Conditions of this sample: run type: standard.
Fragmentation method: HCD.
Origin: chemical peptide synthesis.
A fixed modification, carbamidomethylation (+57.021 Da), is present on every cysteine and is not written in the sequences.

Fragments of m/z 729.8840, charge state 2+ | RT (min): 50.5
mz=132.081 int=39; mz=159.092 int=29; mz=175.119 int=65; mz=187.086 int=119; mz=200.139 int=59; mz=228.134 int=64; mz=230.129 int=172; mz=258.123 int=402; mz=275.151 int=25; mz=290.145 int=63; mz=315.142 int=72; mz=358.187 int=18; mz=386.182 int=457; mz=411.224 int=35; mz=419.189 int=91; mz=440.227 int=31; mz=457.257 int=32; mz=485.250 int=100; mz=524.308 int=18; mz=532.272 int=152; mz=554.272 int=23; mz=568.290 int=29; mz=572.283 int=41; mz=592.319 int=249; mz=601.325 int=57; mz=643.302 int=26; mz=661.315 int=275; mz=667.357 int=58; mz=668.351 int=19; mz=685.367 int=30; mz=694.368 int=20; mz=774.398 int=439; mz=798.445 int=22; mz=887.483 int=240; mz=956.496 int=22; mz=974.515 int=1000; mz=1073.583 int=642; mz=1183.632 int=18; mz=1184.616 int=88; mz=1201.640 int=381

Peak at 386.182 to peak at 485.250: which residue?
Measured gap 99.068 versus residue mass 99.068: a match to valine (V).

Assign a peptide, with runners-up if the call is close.
* AWQVSLLELEDR	high

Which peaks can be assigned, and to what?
{"y8": 974.515, "y9": 1073.583, "b3": 386.182, "y6": 774.398, "b2": 258.123, "y10": 1201.640, "y5": 661.315, "y10-H2O++": 592.319, "y7": 887.483, "a2": 230.129, "y4": 532.272, "b4": 485.250, "y3": 419.189, "y10-NH3": 1184.616, "WQ internal": 315.142, "y1": 175.119, "QV internal": 228.134, "y2": 290.145, "QV-CO internal": 200.139, "b6-H2O": 667.357, "y10++": 601.325, "b5": 572.283, "a4": 457.257, "b6": 685.367, "Imm-W": 159.092, "y5-H2O": 643.302, "b5-H2O": 554.272, "b7": 798.445, "y8-H2O": 956.496, "y11++": 694.368, "y10-H2O": 1183.632, "a3": 358.187}

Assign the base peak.
It is y8 at m/z 974.515: the last 8 residues (SLLELEDR), charge 1+.

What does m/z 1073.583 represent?
Assignment for m/z 1073.583: y9, i.e. the last 9 residues (VSLLELEDR), charge 1+.

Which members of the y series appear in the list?
y1, y2, y3, y4, y5, y6, y7, y8, y9, y10 and y11.

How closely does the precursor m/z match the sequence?
m/z calculated: 729.8830. Resulting error: +1.4 ppm.